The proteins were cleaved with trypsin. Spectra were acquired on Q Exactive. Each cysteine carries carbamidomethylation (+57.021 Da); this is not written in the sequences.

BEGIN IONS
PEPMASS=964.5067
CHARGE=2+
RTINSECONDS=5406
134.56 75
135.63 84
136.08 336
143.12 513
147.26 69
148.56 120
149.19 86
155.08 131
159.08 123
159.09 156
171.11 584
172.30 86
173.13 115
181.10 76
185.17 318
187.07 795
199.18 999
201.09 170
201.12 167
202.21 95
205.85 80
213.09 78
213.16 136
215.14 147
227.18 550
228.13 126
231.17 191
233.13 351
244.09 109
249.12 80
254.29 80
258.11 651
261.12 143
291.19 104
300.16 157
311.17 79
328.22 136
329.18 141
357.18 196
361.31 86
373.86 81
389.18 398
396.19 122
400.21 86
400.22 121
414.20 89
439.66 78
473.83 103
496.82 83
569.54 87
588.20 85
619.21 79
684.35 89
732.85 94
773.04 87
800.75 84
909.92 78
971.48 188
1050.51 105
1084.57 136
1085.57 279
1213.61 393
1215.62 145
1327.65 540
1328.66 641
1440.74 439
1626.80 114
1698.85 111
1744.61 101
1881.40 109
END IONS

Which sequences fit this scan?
{"ILTVEDHYLEGGLGEAVL": "99%"}

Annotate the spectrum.
y2 +VL = 231.17 | b2 +IL = 227.18 | b3 +T = 328.22 | b8 = 971.48 | b9 +L = 1084.57 | b10 +E = 1213.61 | b12 +GG = 1327.65 | b13 +L = 1440.74 | b15 +GE = 1626.80 | y2-H2O = 213.16 | a2 = 199.18 | int GGL = 228.13 | int EGG = 244.09 | int GEA = 258.11 | int LEG = 300.16 | int LEGG = 357.18 | imm(Y) = 136.08 | b12 isotope = 1328.66

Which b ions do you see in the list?
b2, b3, b8, b9, b10, b12, b13 and b15.